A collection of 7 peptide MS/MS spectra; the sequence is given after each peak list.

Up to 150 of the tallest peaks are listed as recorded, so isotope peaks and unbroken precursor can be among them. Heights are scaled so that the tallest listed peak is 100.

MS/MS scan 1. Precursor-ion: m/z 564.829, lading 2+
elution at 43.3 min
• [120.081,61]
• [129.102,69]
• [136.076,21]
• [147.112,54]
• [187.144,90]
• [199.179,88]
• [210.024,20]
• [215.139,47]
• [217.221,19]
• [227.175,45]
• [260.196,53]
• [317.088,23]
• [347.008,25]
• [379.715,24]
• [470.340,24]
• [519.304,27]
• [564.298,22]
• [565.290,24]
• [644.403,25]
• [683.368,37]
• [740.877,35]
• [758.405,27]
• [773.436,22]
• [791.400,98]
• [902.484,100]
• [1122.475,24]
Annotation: 147.112 [y1], 260.196 [y2], 644.403 [y6], 773.436 [y7], 902.484 [y8], 227.175 [b2], 129.102 [y1-H2O], 199.179 [a2]
Sequence: ILEEAVDVLK (0.99)
Chemical formula: C51H89N11O17
From protein: GRIP and coiled-coil domain-containing protein 2 (gcc-2, P34562)

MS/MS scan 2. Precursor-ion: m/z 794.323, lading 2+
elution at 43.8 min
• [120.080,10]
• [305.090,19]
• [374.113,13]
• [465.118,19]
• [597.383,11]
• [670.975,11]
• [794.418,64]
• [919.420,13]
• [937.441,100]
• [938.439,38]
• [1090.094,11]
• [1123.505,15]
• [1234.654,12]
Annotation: 937.441 [y8], 1123.505 [y9], 305.090 [b3], 465.118 [b4], 919.420 [y8-H2O], 120.080 [imm. F], 938.439 [y8 13C]
Sequence: C[Carbamidomethyl]GSC[Carbamidomethyl]WPGEC[Carbamidomethyl]FSIK (0.90)
Chemical formula: C67H98N18O21S3
From protein: Cathepsin Z-1 (cpz-1, G5EGP8)

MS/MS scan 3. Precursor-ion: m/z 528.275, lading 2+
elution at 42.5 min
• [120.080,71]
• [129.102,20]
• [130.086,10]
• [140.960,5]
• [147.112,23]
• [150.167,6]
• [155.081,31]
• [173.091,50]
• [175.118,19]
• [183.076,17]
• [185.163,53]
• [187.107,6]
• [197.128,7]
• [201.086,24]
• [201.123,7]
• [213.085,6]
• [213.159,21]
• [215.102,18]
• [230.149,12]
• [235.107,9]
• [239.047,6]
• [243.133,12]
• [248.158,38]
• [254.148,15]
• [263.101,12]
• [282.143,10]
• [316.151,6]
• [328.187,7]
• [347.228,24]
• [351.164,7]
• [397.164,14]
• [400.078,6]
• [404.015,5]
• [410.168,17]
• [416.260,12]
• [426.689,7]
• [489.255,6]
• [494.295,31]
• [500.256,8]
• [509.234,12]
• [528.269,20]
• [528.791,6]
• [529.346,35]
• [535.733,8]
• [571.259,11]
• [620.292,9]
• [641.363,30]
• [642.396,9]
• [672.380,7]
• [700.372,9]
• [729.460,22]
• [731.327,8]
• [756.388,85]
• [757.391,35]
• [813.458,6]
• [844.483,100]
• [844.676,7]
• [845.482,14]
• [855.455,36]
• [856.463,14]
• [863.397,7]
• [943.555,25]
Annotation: 147.112 [y1], 248.158 [y2], 347.228 [y3], 494.295 [y4], 641.363 [y5], 756.388 [y6], 855.455 [y7], 201.086 [b2], 129.102 [y1-H2O], 130.086 [y1-NH3], 230.149 [y2-H2O], 183.076 [b2-H2O], 282.143 [b3-H2O], 173.091 [a2], 528.269 [parent^2], 187.107 [VD-CO internal], 201.123 [VT internal], 215.102 [VD internal], 235.107 [DF-CO internal], 263.101 [DF internal], 410.168 [DFF internal], 509.234 [VDFF internal], 120.080 [imm. F], 757.391 [y6 13C], 856.463 [y7 13C]
Sequence: EAVDFFVTK (0.99)
Chemical formula: C50H74N10O15
From protein: Egalitarian protein homolog (egal-1, Q17902)

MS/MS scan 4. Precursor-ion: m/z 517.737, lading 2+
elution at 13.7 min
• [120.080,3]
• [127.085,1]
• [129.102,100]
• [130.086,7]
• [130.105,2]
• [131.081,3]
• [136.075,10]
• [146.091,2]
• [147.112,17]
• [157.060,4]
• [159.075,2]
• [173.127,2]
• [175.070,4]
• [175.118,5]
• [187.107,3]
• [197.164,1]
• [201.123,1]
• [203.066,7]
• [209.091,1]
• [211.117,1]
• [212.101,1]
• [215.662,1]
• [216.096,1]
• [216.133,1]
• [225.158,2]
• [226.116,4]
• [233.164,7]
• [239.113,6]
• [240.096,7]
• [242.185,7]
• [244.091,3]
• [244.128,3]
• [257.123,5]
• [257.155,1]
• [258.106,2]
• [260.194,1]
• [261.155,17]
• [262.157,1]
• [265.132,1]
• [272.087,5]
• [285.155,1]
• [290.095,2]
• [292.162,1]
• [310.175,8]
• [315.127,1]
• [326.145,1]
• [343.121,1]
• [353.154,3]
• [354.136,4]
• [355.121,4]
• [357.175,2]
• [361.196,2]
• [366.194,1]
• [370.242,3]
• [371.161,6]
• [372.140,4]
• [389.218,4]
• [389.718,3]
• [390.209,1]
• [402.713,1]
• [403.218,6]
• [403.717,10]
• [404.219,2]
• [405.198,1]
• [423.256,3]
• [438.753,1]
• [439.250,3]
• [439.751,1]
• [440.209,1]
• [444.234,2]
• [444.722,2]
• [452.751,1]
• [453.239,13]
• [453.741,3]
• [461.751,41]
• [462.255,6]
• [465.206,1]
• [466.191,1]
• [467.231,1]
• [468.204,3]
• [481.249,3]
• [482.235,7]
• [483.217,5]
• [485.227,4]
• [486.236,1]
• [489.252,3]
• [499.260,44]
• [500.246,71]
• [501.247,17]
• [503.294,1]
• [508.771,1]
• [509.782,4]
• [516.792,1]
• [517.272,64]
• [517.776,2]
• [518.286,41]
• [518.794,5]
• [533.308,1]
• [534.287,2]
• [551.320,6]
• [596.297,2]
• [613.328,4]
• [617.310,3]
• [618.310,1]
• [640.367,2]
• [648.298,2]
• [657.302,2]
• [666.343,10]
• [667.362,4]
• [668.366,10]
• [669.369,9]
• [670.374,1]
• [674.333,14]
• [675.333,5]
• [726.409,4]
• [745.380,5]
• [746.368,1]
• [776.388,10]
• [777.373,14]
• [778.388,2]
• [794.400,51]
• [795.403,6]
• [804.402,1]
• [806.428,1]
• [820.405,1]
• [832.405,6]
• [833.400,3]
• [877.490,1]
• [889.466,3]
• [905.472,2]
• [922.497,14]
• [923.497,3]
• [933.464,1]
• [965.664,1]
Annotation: 175.118 [y1], 361.196 [y2], 489.252 [y3], 617.310 [y4], 674.333 [y5], 745.380 [y6], 832.405 [y7], 203.066 [b2], 290.095 [b3], 657.302 [y5-NH3], 465.206 [y8-H2O^2], 272.087 [b3-H2O], 343.121 [b4-H2O], 175.070 [a2], 618.310 [y4 13C], 675.333 [y5 13C]
Sequence: SDSAGQQWR (0.90)
Chemical formula: C42H63N15O16
From protein: Uridine 5'-monophosphate synthase (umps-1, G5EDZ2)

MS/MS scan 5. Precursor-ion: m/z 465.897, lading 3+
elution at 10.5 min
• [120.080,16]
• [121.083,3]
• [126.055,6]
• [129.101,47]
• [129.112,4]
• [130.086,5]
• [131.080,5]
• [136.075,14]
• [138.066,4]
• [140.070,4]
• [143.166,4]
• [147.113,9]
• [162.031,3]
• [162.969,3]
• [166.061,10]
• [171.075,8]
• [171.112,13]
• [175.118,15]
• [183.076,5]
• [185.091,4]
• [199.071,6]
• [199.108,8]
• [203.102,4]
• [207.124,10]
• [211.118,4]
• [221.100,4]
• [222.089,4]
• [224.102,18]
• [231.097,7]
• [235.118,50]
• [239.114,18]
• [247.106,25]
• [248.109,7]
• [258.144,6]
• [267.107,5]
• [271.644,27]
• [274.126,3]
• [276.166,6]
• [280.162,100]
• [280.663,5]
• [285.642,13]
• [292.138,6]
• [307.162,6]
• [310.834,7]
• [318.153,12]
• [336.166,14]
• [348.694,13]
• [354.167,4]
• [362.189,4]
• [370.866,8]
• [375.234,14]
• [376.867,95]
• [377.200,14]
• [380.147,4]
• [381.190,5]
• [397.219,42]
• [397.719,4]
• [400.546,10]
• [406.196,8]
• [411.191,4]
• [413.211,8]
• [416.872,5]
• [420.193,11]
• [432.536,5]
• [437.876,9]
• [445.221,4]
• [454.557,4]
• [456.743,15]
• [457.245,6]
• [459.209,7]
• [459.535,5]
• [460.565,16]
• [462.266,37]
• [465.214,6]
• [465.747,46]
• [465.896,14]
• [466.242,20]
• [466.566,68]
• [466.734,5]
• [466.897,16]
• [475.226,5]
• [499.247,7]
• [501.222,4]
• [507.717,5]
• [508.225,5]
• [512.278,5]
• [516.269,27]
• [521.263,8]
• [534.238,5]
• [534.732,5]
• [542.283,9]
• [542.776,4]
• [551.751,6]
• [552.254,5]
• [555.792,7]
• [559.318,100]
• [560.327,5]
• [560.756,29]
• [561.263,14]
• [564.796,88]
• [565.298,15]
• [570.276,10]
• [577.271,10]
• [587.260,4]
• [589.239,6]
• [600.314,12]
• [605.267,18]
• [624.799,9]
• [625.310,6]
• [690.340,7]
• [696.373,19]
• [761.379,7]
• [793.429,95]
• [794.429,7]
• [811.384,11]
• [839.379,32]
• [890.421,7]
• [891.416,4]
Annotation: 147.113 [y1], 690.340 [y5], 761.379 [y6], 381.190 [y6^2], 890.421 [y7], 624.799 [y10^2], 416.872 [y10^3], 276.166 [b2], 318.153 [b5^2], 560.756 [b9^2], 129.101 [y1-H2O], 130.086 [y1-NH3], 258.144 [y2-H2O], 501.222 [y8-H2O^2], 551.751 [b9-H2O^2], 465.896 [parent^3], 120.080 [imm. F], 129.112 [imm. R], 121.083 [imm. F 13C], 552.254 [b9-H2O^2 13C]
Sequence: FKTEEAEEREK (0.90)
Chemical formula: C59H94N16O23
From protein: FACT complex subunit spt-16 (spt-16, Q9N5R9)

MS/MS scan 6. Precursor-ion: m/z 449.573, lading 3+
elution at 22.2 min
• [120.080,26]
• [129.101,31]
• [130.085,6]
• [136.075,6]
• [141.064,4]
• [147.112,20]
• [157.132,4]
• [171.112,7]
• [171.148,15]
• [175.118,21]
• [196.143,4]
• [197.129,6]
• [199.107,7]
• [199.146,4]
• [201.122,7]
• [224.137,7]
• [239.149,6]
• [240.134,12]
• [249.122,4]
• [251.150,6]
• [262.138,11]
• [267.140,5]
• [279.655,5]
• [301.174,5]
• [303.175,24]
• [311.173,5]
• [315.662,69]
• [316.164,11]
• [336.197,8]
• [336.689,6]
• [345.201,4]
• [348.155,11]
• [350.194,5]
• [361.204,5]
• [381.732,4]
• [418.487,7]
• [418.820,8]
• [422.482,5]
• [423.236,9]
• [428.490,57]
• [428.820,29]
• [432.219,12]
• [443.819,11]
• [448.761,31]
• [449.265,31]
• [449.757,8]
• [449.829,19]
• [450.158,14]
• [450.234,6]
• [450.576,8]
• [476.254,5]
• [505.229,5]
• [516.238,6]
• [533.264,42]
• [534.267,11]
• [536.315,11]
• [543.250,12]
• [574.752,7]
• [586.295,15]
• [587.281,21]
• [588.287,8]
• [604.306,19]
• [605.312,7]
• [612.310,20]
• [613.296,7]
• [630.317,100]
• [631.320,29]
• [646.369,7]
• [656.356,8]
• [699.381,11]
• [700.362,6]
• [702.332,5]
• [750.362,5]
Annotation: 175.118 [y1], 303.175 [y2], 432.219 [y3], 630.317 [y5], 315.662 [y5^2], 533.264 [b4], 267.140 [b4^2], 604.306 [b5], 612.310 [y5-H2O], 613.296 [y5-NH3], 239.149 [b2-H2O], 240.134 [b2-NH3], 120.080 [b2-H2O^2], 516.238 [b4-NH3], 586.295 [b5-H2O], 587.281 [b5-NH3], 699.381 [b6-H2O], 700.362 [b6-NH3], 350.194 [b6-H2O^2], 171.112 [PT-CO internal], 199.107 [PT internal], 348.155 [FEA internal], 316.164 [y5^2 13C], 534.267 [b4 13C], 588.287 [b5-NH3 13C], 605.312 [b5 13C], 631.320 [y5 13C]
Sequence: QKFEALPTEQR (0.99)
Chemical formula: C59H95N17O19
From protein: Cell division control protein 45 homolog (evl-18, Q7JMR0)

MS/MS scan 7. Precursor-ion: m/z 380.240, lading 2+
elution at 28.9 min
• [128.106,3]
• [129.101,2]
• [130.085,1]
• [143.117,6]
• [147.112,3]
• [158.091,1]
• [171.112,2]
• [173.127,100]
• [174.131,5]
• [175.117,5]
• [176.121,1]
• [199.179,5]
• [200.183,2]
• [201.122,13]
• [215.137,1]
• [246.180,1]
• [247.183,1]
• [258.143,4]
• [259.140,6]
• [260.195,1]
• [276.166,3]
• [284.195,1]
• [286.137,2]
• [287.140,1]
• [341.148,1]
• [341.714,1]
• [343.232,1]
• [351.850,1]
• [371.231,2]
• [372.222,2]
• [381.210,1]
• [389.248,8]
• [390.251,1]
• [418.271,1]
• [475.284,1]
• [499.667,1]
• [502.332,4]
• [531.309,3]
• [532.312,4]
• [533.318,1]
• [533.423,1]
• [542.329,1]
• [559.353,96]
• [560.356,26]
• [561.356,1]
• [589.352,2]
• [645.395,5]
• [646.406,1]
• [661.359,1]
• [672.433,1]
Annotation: 175.117 [y1], 276.166 [y2], 389.248 [y3], 502.332 [y4], 559.353 [y5], 672.433 [y6], 201.122 [b2], 258.143 [b3], 371.231 [b4], 158.091 [y1-NH3], 259.140 [y2-NH3], 372.222 [y3-NH3], 542.329 [y5-NH3], 173.127 [a2], 343.232 [a4], 143.117 [IG-CO internal], 171.112 [IG internal], 215.137 [IT internal], 284.195 [IGL internal], 174.131 [a2 13C], 176.121 [y1 13C], 390.251 [y3 13C], 560.356 [y5 13C], 561.356 [y5 13C2]
Sequence: SIGLITR (0.99)
Chemical formula: C33H62N10O10
From protein: PH domain-containing protein (tbc-2, Q23419)

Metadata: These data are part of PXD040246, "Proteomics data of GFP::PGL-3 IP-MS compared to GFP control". The sample originates from Caenorhabditis elegans. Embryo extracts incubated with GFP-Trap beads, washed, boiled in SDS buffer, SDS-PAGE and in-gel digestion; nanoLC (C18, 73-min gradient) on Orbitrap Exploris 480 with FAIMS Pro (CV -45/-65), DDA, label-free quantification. The sample: material: embryos; treatment: heat stress (26 °C); extract: GFP-Trap immunoprecipitation. Protease for the digest: trypsin. Note that the data were acquired on Orbitrap Exploris 480 with HCD fragmentation.